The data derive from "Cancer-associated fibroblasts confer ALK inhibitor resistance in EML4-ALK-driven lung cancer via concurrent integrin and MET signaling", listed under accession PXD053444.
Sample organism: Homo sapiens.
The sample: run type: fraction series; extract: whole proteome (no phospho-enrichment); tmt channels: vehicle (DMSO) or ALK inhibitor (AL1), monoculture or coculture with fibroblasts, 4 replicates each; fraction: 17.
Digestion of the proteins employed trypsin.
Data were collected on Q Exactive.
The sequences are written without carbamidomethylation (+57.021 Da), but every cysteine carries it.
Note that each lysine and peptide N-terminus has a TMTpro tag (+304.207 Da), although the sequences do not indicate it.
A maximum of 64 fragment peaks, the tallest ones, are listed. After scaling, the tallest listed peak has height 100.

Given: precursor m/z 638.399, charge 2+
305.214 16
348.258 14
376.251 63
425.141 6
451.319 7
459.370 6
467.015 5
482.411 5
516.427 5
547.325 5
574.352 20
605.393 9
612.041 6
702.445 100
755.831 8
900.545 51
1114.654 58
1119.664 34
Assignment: APTPPGK (probable, 95%)
Modified residues: only the fixed ones
Backbone bonds with an ion: 4 of 6
Observed mass: 1274.783 Da
Stretches of unproven order: P2-T3, P5-G6
Assignments: 305.214 whole tag, 348.258 a(1)+, 376.251 b(1)+, 451.319 y(1)+, 574.352 b(3)+, 605.393 y(3)+, 702.445 y(4)+, 900.545 y(6)+